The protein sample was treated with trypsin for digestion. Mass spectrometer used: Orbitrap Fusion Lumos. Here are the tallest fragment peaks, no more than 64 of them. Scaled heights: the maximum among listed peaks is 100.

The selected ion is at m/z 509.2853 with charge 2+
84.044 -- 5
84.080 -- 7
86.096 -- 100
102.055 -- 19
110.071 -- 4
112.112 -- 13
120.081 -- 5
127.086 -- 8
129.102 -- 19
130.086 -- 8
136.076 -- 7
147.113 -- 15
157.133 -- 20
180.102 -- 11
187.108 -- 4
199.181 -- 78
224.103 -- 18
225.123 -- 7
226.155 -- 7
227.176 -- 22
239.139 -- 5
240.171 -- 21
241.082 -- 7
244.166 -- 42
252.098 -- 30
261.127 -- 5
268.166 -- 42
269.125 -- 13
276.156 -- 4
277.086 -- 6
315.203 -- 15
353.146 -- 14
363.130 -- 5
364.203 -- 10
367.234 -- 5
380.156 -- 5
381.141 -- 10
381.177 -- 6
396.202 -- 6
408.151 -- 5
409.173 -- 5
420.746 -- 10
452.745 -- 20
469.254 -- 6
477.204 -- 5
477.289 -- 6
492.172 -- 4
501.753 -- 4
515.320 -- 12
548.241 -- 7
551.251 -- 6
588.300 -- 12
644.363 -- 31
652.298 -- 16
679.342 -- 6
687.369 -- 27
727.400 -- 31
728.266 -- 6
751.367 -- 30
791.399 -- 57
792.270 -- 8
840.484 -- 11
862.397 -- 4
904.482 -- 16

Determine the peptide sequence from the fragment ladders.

Converting the precursor at m/z 509.2853 (2+) to neutral mass gives 1016.556 Da.

y series read C-terminus first; origin at water plus a proton (19.018):
y1 147.113: +128.095 = K
y2 244.166: +97.053 = P
y3 315.203: +71.037 = A
y5 515.320: +200.117 = a gap consistent with L/I + S, or T + V
y6 644.363: +129.043 = E
y7 791.399: +147.036 = M(+15.99)
y8 904.482: +113.083 = L/I
What is left from the last y ion to MH+: 113.08 = L/I

Partial sequence: LLM[Oxidation]E<200.117>APK. Leu and Ile weigh the same, so both are written L.

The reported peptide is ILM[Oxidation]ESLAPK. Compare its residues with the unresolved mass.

SL weighs 200.116, for the gap of 200.117.
Total: 1016.558 Da calculated, 1016.556 Da from the precursor.

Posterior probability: 99%
Assigned peaks:
* 147.113 = y1
* 244.166 = y2
* 315.203 = y3
* 515.320 = y5
* 644.363 = y6
* 791.399 = y7
* 396.202 = y7(2+)
* 904.482 = y8
* 452.745 = y8(2+)
* 227.176 = b2
* 129.102 = y1-18
* 130.086 = y1-17
* 226.155 = y2-18
* 727.400 = y7-64
* 364.203 = y7-64(2+)
* 840.484 = y8-64
* 420.746 = y8-64(2+)
* 199.181 = a2
* 477.289 = precursor-64(2+)
* 261.127 = int(LM[Oxidation])
* 277.086 = int(M[Oxidation]E)
* 477.204 = int(LM[Oxidation]ES)
* 84.044 = imm. E-18
* 84.080 = imm. K-17
* 86.096 = imm. L/I
* 102.055 = imm. E